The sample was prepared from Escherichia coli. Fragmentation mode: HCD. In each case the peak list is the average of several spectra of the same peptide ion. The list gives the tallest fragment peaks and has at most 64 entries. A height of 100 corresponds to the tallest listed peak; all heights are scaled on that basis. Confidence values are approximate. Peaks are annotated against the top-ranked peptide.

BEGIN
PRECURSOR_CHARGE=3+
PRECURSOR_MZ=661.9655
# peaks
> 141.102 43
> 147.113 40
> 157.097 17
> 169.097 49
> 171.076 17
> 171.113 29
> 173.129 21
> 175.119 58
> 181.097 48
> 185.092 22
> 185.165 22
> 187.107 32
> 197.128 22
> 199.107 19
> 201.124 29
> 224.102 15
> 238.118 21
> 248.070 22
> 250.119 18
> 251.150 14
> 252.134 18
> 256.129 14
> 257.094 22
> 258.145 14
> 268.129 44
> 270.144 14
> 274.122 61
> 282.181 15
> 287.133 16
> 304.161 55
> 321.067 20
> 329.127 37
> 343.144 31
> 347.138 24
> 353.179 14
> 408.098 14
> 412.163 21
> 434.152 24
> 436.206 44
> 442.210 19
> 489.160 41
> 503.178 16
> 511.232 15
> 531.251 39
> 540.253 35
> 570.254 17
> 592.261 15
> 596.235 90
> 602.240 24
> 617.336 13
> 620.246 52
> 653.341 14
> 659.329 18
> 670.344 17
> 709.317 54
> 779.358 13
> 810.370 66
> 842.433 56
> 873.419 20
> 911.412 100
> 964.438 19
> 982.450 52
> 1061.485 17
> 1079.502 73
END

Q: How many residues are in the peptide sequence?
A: Peptide length = 18 residues.

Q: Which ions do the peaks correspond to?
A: 147.11 = y1, 436.21 = y4, 596.24 = y5, 709.32 = y6, 810.37 = y7, 911.41 = y8, 982.45 = y9, 1079.50 = y10, 540.25 = y10++, 274.12 = b2, 434.15 = b3, 964.44 = y9-H2O, 1061.49 = y10-H2O, 531.25 = y10-H2O++, 503.18 = b4-H2O, 602.24 = b5-H2O, 141.10 = internal-PA-CO, 157.10 = internal-SP-CO, 169.10 = internal-PA, 171.11 = internal-PT-CO, 181.10 = internal-PT-H2O, 185.09 = internal-SP, 187.11 = internal-SV, 197.13 = internal-VP, 199.11 = internal-PT, 238.12 = internal-SPA-H2O, 248.07 = internal-C[+57.0215]S, 252.13 = internal-PAT-H2O, 256.13 = internal-SPA, 270.14 = internal-PAT, 321.07 = internal-C[+57.0215]C[+57.0215], 329.13 = internal-C[+57.0215]SV-H2O, 347.14 = internal-C[+57.0215]SV, 408.10 = internal-C[+57.0215]C[+57.0215]S

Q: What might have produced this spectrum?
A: LC[+57.0215]C[+57.0215]SVPTSPATTIC[+57.0215]SSDK
Certainty: 0.99